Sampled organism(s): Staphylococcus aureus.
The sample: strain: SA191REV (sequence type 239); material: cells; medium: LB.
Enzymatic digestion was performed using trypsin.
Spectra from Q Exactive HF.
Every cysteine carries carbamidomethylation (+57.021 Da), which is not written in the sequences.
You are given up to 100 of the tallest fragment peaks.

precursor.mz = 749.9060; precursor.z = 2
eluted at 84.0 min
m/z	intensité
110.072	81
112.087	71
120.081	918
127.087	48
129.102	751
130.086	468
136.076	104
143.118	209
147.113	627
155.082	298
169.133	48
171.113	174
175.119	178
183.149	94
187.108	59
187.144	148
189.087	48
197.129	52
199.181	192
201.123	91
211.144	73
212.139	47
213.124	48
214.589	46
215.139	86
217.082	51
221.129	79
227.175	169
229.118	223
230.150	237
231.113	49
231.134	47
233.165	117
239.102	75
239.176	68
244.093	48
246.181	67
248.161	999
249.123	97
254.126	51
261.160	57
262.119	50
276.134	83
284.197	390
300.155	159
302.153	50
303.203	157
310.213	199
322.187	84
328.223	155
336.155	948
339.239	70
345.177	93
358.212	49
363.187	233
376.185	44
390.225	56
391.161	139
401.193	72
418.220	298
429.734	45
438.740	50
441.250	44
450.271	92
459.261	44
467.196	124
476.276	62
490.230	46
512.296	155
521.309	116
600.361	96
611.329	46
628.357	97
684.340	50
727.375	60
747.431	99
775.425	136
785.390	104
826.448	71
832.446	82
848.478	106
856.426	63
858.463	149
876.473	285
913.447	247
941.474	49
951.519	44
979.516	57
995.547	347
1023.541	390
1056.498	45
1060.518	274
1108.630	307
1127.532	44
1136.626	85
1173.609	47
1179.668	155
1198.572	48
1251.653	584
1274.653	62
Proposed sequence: FNRPIFTFIDTK (99%)
Modifications: none | Precursor mass error: -0.4 ppm | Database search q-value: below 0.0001 | Source protein: Acetyl-coenzyme A carboxylase carboxyl transferase subunit alpha (accA, Q99TG3) | Organism: Staphylococcus aureus | Precursor neutral mass: 1497.797 Da | Residues whose order the peaks leave open: F1-N2, P4-I5
Fragment annotation: 248.16 is y2+, 120.08 is imm. F, 129.10 is y1-H2O+, 147.11 is y1+, 1251.65 is b10+, 130.09 is y1-NH3+, 1023.54 is b8+, 995.55 is a8+, 1108.63 is a9+, 418.22 is b3+, 876.47 is b7+, 230.15 is y2-H2O+, 363.19 is y3+, 858.46 is b7-H2O+, 775.43 is b6+, 848.48 is a7+, 747.43 is a6+, 628.36 is b5+, 600.36 is a5+, 345.18 is y3-H2O+, 1136.63 is b9+, 401.19 is b3-NH3+, 112.09 is imm. R-NH3, 476.28 is y4+, 390.23 is a3+, 262.12 is b2+, 438.74 is b7++, 358.21 is int PIF, 231.13 is y2-NH3+, 611.33 is b5-NH3+, 429.73 is b7-H2O++, 376.19 is int FID, 459.26 is int PIFT
Likely co-fragmented peptide: AVEAADDVYLEFR, 2+, precursor 749.36. Ions: 171.11 is b2+, 175.12 is y1+, 300.16 is b3+, 322.19 is y2+, 727.38 is y5+, 826.45 is y6+, 941.47 is y7+, 1056.50 is y8+, 1127.53 is y9+, 1198.57 is y10+